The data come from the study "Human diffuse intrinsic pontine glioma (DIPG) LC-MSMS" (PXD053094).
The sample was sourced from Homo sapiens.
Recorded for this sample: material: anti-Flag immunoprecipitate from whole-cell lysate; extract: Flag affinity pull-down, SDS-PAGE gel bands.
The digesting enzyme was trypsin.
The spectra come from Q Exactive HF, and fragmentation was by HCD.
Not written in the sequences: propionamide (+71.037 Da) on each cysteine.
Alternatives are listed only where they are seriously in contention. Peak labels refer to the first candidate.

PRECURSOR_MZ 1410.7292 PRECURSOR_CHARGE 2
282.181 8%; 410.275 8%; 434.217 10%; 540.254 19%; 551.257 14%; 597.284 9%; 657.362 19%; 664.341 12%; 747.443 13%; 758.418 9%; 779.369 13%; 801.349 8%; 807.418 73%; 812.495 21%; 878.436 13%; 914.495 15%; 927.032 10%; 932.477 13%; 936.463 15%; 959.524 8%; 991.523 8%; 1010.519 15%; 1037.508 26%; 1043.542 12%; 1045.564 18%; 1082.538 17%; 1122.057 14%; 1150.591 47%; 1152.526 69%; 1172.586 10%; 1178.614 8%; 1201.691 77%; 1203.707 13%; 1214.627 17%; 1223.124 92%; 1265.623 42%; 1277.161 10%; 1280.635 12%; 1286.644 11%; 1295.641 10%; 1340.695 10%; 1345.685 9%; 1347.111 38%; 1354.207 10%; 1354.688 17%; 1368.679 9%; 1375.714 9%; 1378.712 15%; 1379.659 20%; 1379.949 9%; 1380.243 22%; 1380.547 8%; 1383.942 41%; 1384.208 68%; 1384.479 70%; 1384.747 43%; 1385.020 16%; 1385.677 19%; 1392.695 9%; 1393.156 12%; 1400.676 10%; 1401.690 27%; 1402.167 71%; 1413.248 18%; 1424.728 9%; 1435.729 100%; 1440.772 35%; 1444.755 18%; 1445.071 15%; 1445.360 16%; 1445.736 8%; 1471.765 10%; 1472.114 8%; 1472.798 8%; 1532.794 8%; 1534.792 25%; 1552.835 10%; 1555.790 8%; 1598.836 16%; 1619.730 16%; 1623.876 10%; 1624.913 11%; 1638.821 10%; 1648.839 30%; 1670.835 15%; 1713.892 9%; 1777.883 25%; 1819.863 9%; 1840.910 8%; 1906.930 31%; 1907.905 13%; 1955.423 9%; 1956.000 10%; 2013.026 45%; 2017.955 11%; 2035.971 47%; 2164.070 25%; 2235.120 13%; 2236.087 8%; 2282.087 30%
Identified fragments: y3 434.217; y4 597.284; y6 807.418; y7 936.463; y8 1037.508; y9 1150.591; y10 1265.623; y11 1378.712; y12 1435.729; y13 1534.792; y14 1648.839; y15 1777.883; y16 1906.930; y17 2035.971; y18 2164.070; y18++ 1082.538; y19 2235.120; y21++ 1223.124; y22++ 1280.635; b6 657.362; b8 914.495; b9 1043.542; b10 1172.586; b11 1286.644; b14 1555.790; b15 1670.835; y17-H2O 2017.955; b12-NH3 1368.679; b13-H2O 1424.728; p-H2O++ 1401.690; int(PLA) 282.181; int(PLAK) 410.275
Interpretation: FIDPLAKEEENVGIDITEPLYMQR
Assignment confidence: 90%
Alternative assignments: n/a
Modifications: none | Formula: C126H198N30O41S | Calculated mass: 2819.4051 Da | Precursor mass error: +13.7 ppm | Matched intensity: 39% | Bond coverage: 18 of 23 | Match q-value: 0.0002 | Source protein: DNA replication licensing factor MCM4 (MCM4, P33991) | Stretches of unproven order: F1-I2, P4-L5, P19-L20, M22-R24